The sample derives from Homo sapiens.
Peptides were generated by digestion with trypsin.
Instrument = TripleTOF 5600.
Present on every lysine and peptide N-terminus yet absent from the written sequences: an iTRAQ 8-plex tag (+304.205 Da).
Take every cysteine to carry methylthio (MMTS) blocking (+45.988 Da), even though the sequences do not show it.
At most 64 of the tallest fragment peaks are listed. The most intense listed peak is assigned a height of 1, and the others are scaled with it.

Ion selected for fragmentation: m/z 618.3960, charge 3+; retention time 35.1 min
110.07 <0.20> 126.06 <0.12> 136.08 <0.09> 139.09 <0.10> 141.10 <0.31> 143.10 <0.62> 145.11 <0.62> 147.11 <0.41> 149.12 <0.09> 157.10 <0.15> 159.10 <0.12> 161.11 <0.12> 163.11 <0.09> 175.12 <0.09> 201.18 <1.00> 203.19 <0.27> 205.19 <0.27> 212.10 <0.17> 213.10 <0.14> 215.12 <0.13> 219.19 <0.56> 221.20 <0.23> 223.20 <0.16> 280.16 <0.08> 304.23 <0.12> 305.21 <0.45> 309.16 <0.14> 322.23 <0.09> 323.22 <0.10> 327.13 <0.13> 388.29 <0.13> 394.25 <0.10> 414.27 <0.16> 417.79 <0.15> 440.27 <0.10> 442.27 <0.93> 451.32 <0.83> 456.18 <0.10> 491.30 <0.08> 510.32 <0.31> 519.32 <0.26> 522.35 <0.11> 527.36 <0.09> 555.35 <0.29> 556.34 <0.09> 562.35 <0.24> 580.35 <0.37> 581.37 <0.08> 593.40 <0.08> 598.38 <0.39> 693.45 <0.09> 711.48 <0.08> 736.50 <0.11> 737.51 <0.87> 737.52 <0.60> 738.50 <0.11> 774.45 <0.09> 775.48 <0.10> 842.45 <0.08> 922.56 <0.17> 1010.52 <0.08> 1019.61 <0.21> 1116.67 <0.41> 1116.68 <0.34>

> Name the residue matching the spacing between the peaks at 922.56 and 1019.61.
The observed gap, 97.05, agrees with the residue mass of proline (P), 97.05.

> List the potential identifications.
1. KPPPNLFK	99%

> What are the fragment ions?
{"y1": 451.32, "y2": 598.38, "y3": 711.48, "y5": 922.56, "y6": 1019.61, "y6^2+": 510.32, "y7": 1116.67, "b1": 737.52, "b2^2+": 417.79, "whole tag": 305.21}